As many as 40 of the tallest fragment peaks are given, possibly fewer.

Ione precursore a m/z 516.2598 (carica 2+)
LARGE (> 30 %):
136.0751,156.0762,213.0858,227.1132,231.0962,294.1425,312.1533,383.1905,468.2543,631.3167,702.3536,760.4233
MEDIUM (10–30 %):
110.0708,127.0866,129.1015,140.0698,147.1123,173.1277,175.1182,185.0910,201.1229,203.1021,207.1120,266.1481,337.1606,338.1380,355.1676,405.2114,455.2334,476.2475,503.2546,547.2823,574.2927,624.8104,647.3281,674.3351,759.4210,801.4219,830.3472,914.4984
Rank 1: ETVAYLQAH 0.99
PTMs: none
Elemental formula: C46H70N12O15
Precursor error: -3.2 ppm
Matched intensity: 63%
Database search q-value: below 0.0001
Organism: Homo sapiens
Measured neutral mass: 1030.505 Da
Specificity: one end was not made by the enzyme
Order not shown by the fragments: E1-T2
Peak identities:
- 702.3536: y6
- 631.3167: y5
- 468.2543: y4
- 213.0858: b2-H2O
- 312.1533: b3-H2O
- 156.0762: y1
- 227.1132: y2
- 136.0751: immonium Y
- 383.1905: b4-H2O
- 231.0962: b2
- 801.4219: y7
- 203.1021: a2
- 355.1676: y3
- 173.1277: internal-TV-CO
- 110.0708: immonium H
- 476.2475: internal-AYLQ
- 201.1229: internal-TV
- 405.2114: internal-YLQ
- 337.1606: y3-H2O

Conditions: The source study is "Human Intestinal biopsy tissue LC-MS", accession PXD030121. The material is from Homo sapiens. Conditions of this sample: material: colon biopsy tissue; clinical group: severe ulcerative colitis; treatment: none (no infliximab history). The protease here was trypsin. Instrument: Orbitrap Exploris 480, HCD.